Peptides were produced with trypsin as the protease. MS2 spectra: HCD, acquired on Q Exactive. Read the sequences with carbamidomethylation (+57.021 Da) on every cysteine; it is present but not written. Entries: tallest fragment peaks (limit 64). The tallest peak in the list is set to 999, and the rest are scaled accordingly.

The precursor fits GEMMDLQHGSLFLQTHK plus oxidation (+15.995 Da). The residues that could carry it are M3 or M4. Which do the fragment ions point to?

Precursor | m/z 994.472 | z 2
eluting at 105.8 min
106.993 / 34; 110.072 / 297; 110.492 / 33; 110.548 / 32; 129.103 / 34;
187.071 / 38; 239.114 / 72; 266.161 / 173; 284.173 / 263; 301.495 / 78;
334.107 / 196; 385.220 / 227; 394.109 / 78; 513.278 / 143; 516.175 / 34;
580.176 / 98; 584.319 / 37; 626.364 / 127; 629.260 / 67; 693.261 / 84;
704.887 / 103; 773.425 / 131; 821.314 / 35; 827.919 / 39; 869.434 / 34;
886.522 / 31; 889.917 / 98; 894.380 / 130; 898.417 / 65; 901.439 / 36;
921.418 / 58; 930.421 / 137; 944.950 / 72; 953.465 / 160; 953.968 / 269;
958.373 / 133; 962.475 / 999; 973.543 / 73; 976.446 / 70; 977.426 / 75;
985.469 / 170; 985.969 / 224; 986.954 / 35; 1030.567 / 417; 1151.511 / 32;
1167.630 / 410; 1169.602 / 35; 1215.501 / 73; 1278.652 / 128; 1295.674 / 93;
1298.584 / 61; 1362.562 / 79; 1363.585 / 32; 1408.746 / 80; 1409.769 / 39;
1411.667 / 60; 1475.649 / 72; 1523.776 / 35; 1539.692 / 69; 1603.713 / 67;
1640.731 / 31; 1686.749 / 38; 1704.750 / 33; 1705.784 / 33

So it is M3: GEM(ox)MDLQHGSLFLQTHK. The ions b3 at 334.107 and y14^2+ at 827.919 fit M3 and not M4.

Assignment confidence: confident, 99%
Matched peaks:
284.17 → y2
385.22 → y3
513.28 → y4
626.36 → y5
773.43 → y6
886.52 → y7
973.54 → y8
1030.57 → y9
1167.63 → y10
584.32 → y10^2+
1295.67 → y11
1408.75 → y12
704.89 → y12^2+
1523.78 → y13
827.92 → y14^2+
901.44 → y15^2+
187.07 → b2
334.11 → b3
580.18 → b5
693.26 → b6
821.31 → b7
958.37 → b8
1215.50 → b11
1362.56 → b12
1475.65 → b13
1603.71 → b14
1704.75 → b15
921.42 → b16^2+
129.10 → y1-H2O
266.16 → y2-H2O
1278.65 → y11-NH3
869.43 → y15-CH4SO^2+
516.18 → b5-CH4SO
629.26 → b6-CH4SO
894.38 → b8-CH4SO
1151.51 → b11-CH4SO
1298.58 → b12-CH4SO
1411.67 → b13-CH4SO
1686.75 → b15-H2O
962.48 → parent-CH4SO^2+
985.47 → parent-H2O^2+
985.97 → parent-NH3^2+
239.11 → int(TH)
394.11 → int(M(ox)MD)
110.07 → immonium H